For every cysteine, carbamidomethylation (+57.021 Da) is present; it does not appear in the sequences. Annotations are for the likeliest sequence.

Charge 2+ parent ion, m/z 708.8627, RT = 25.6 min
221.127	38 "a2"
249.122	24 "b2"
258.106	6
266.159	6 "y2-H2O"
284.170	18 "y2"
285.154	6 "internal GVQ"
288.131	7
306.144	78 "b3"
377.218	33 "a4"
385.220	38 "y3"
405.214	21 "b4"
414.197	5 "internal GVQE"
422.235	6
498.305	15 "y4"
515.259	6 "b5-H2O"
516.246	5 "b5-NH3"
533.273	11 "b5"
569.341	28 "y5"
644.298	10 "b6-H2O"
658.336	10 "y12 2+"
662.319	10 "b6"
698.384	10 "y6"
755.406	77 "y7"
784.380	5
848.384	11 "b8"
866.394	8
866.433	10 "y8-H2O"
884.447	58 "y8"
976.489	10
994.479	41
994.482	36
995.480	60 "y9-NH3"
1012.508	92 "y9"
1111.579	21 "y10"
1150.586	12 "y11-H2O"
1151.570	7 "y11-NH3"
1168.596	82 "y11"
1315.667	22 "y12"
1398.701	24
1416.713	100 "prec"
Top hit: TFGVQEGEAITHK
Confidence: 0.99
Modifications: none; Precursor mass error: +4.5 ppm; Intensity explained: 87%; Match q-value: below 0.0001; Neutral mass: 1415.711 Da

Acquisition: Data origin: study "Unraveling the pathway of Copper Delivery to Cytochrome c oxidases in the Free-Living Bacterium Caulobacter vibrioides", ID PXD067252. Species: Caulobacter vibrioides NA1000. Sample details: strain: NA1000; material: whole cells. Digested with trypsin. MS used: timsTOF Pro.